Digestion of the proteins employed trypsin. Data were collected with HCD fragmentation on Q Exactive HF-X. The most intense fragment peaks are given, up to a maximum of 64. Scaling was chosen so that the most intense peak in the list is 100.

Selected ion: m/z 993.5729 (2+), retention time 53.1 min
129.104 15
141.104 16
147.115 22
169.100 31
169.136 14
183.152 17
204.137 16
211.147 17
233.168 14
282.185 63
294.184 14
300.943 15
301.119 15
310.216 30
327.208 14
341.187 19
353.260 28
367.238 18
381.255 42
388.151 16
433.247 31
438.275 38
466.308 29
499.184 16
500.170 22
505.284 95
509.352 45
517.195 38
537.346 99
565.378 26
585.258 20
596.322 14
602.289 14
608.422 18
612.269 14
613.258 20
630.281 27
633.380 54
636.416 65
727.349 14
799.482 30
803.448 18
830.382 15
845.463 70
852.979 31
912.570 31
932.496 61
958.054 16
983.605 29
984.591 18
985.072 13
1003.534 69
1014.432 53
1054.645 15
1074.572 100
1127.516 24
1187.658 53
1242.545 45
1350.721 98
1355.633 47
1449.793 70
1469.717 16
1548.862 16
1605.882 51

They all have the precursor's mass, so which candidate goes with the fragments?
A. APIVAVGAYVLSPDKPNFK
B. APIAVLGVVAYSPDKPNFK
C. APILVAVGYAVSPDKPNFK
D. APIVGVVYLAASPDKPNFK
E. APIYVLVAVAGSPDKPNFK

Candidate D. How many b and y ions match? 14 for A, 12 for B, 12 for C, 26 for D and 11 for E.

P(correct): 0.99
Annotation:
147.12	y1+
294.18	y2+
505.28	y4+
633.38	y5+
845.46	y7+
932.50	y8+
1003.53	y9+
1074.57	y10+
1187.66	y11+
1350.72	y12+
1449.79	y13+
1548.86	y14+
1605.88	y15+
803.45	y15++
852.98	y16++
958.05	y18++
169.10	b2+
282.19	b3+
381.26	b4+
438.28	b5+
537.35	b6+
636.42	b7+
799.48	b8+
912.57	b9+
983.61	b10+
1054.65	b11+
129.10	y1-H2O+
141.10	a2+
353.26	a4+
509.35	a6+
608.42	a7+
183.15	int(PI-CO)
211.15	int(PI)
310.22	int(PIV)
341.19	int(PDK)
367.24	int(PIVG)
466.31	int(PIVGV)
565.38	int(PIVGVV)